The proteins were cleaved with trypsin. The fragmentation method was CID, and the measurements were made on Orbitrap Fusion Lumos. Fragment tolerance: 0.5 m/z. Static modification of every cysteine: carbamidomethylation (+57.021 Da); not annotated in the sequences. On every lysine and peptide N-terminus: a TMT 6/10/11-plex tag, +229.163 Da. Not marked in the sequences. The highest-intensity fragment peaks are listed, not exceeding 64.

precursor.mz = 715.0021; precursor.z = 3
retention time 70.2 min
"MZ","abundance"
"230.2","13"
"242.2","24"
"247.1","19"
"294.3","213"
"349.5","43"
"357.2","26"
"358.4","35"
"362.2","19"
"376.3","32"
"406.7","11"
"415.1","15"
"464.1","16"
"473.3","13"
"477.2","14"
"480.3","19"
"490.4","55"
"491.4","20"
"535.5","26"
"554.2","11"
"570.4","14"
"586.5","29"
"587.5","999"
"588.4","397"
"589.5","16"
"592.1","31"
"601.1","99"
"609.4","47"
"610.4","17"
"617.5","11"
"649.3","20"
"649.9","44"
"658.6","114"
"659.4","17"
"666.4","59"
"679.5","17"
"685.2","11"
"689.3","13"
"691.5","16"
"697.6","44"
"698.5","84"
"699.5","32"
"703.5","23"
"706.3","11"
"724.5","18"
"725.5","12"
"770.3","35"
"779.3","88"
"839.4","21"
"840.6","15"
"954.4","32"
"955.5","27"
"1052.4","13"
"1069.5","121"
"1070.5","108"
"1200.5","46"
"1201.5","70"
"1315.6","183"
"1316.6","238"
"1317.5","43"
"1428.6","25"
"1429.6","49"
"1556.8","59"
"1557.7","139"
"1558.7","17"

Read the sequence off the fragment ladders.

The 3+ precursor ion, m/z 715.0021, has neutral mass 2141.984 Da.

The y ions, taken from the C-terminus, build up from water plus a proton (19.018):
y1 376.3: +357.3 = K(+229.16)
y2 490.4: +114.1 = N
y3 587.5: +97.1 = P
Subtracting the last y ion from MH+: 1555.5 = a gap of unknown composition

b-ion ladder, read starting at the N-terminus, from a single proton (1.007):
b2 480.3: +479.3 = maybe H + L/I, or S + Y, after taking off the terminal +229.16; order not shown
b3 609.4: +129.1 = E
b5 839.4: +230.0 = maybe D + D, or E + T, or M + V; order not shown
b6 954.4: +115.0 = D
b7 1069.5: +115.1 = D
b8 1200.5: +131.0 = M
b9 1315.6: +115.1 = D
b10 1428.6: +113.0 = L/I
b11 1556.8: +128.2 = Q
What remains between the final b ion and the whole peptide (MH+, less water)? 568.2 = a gap of unknown composition

These singly charged ions give only part of the sequence: [479.3]E[230.0]DDMDLQPNK. L stands for leucine or isoleucine, which have the same mass.

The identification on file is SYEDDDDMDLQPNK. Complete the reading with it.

479.3 = (tmt)-SY (calculated 479.258)
230.0 = DD (calculated 230.054)
The whole peptide comes to 2141.983 Da, against 2141.984 measured.

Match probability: 0.99
Ions assigned:
ion	m/z
y3^2	294.3
y1	376.3
b2	480.3
y2	490.4
y2 isotope	491.4
b7^2	535.5
y8-H2O^2	586.5
y3	587.5
y3 isotope	588.4
b8^2	601.1
b3	609.4
b3 isotope	610.4
b9^2	658.6
y4-H2O	697.6
y4-NH3	698.5
y4-NH3 isotope	699.5
b11^2	779.3
b5	839.4
b6	954.4
b7	1069.5
b8	1200.5
b9	1315.6
b10	1428.6
b11	1556.8